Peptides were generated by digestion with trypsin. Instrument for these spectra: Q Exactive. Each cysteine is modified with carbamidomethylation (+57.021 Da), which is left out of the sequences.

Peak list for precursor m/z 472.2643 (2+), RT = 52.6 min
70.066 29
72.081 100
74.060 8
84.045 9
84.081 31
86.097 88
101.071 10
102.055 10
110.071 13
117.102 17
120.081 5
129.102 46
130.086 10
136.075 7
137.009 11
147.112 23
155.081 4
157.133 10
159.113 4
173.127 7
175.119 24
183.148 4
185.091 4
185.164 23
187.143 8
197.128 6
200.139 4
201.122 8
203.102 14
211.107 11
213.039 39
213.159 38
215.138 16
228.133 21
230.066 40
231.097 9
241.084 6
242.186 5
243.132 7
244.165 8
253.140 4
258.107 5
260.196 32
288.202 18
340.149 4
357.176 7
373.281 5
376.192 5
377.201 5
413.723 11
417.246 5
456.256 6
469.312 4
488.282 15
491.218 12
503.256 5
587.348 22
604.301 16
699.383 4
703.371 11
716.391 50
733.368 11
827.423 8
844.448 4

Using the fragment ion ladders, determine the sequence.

The precursor appears at m/z 472.2643 with charge 2+; its neutral mass is 942.514 Da.

y ions read from the C-terminal end; the starting point is water plus a proton (19.018):
y1 175.119: +156.101 = R
y2 288.202: +113.083 = L/I
y3 417.246: +129.044 = E
y4 488.282: +71.036 = A
y5 587.348: +99.066 = V
y6 716.391: +129.043 = E
y7 844.448: +128.057 = Q
From the final y ion to the whole peptide (MH+): 99.07 = V

b series, N-terminal end first, starting from the mass of a proton (1.007):
b2 228.133: +227.126 = a mass that would fit A + R, or L/I + N, or Q + V
b3 357.176: +129.043 = E

The assignment is VQEVAELR, and calculation gives its mass as 942.513 Da. The masses do not tell L from I, so that choice is not read from the ladders.

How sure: confident
Peaks accounted for: imm V 72.081, imm E-H2O 84.045, imm L/I 86.097, imm Q 101.071, imm E 102.055, y_1+ 175.119, a_2+ 200.139, b_2-NH3+ 211.107, b_2+ 228.133, y_2+ 288.202, b_3-NH3+ 340.149, b_3+ 357.176, y_7-H2O++ 413.723, y_3+ 417.246, y_4+ 488.282, y_5+ 587.348, y_6+ 716.391, y_7-NH3+ 827.423, y_7+ 844.448
Another precursor seems to contribute: ELVLDNSR, 2+, precursor 473.25. Ions: b_2+ 243.132, y_3+ 376.192, y_4+ 491.218, y_5+ 604.301, y_6+ 703.371